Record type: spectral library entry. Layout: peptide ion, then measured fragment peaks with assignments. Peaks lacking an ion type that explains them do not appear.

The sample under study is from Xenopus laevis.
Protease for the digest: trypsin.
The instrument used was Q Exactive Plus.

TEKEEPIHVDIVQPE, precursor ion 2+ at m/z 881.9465
148.060: I = 7 y1
203.102: I = 5 a2
231.097: I = 4 b2
245.113: I = 100 y2
355.160: I = 14 y3-H2O
356.145: I = 5 y3-NH3
470.225: I = 2 b4-H2O
488.235: I = 4 b4
562.295: I = 2 int. PIHVD
589.786: I = 20 b10 2+
617.276: I = 5 b5
646.331: I = 9 b11 2+
675.381: I = 4 int. PIHVDI
695.860: I = 6 b12 2+
759.891: I = 4 b13 2+
760.395: I = 5 b13 2+ M+1
827.412: I = 4 b7
964.473: I = 5 b8
1063.550: I = 6 b9
1178.572: I = 7 b10
1291.651: I = 9 b11
1390.714: I = 18 b12
1500.750: I = 3 b13-H2O
1518.780: I = 34 b13
Confidence in the match: almost certain, 99%

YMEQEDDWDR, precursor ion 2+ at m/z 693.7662
136.075: I = 48 Y immonium
175.119: I = 35 y1
267.115: I = 100 a2
295.111: I = 25 b2
476.225: I = 25 y3
591.247: I = 27 y4
706.278: I = 12 y5
835.311: I = 24 y6
963.366: I = 11 y7
1092.423: I = 49 y8
Confidence in the match: almost certain, 99%